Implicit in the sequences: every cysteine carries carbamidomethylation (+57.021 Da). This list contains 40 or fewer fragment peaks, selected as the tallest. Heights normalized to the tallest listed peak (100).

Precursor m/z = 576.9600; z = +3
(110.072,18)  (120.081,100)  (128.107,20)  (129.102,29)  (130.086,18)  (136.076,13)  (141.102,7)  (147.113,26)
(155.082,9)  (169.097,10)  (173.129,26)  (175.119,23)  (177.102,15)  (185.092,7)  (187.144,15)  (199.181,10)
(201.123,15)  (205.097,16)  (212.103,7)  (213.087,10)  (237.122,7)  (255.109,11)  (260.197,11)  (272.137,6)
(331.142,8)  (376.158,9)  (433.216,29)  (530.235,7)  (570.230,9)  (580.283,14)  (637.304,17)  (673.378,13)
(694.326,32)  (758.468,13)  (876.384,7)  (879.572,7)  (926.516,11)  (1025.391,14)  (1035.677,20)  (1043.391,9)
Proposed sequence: VTPDMAQM(ox)DHTLIIK, 70% or VTPDM(ox)AQMDHTLIIK, 20%
The peaks do not settle the modification site.
Observed mass: 1727.858 Da
Peak labels, taking the likeliest candidate:
147.113	y1 +K
260.197	y2 +I
187.144	y3²⁺ +I
201.123	b2 +VT
129.102	y1-H2O
130.086	y1-NH3
173.129	a2
110.072	Imm-H

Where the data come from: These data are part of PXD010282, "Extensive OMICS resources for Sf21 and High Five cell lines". Species listed for the study: Spodoptera frugiperda and Trichoplusia ni. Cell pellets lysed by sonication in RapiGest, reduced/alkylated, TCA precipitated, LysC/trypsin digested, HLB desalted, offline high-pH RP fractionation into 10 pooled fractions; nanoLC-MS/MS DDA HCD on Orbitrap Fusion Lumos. Experimental condition: strain: Sf21; material: cells; extract: tryptic peptides, high pH reversed-phase prefractionated; method: MaxQuant Andromeda peak list, HCD FTMS. Protein cleavage by trypsin. These are deconvoluted peaks, so an ion of higher charge, the precursor included, can appear at its 1+ m/z.